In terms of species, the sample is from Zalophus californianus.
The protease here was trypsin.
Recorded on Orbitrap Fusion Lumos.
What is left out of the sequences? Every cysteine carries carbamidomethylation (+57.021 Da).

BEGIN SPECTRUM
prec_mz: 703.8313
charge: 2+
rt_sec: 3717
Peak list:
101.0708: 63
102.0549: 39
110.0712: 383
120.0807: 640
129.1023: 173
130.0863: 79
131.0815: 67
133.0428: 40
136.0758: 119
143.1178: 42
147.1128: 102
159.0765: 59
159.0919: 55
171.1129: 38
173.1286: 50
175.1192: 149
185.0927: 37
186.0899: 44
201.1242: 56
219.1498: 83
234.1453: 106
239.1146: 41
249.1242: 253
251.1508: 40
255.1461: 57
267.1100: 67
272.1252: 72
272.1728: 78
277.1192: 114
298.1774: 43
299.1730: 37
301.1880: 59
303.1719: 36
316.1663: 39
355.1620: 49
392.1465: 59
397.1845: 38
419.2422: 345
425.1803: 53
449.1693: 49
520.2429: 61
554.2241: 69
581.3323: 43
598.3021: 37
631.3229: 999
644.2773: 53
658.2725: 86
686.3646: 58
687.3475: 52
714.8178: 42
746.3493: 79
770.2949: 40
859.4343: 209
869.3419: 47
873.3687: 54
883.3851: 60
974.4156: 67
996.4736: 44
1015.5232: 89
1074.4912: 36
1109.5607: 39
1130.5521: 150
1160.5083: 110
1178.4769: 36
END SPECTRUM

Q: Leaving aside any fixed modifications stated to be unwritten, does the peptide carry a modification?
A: None to report.

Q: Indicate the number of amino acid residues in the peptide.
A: The peptide is 12 residues long.

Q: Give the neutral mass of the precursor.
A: 1405.648 Da, calculated as (m/z − 1.00728) × 2.

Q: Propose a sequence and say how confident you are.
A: FEDGVLDPDFPR [0.99]

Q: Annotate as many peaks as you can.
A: 102.0549 [imm E]; 120.0807 [imm F]; 175.1192 [y1]; 249.1242 [a2]; 255.1461 [y2-NH3]; 272.1252 [int(DGV)]; 272.1728 [y2]; 277.1192 [b2]; 392.1465 [b3]; 419.2422 [y3]; 449.1693 [b4]; 631.3229 [y5]; 746.3493 [y6]; 859.4343 [y7]; 1015.5232 [y9]; 1130.5521 [y10]

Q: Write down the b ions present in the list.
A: b2, b3 and b4.

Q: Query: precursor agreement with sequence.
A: The theoretical m/z is 703.8330, which gives an error of -2.4 ppm.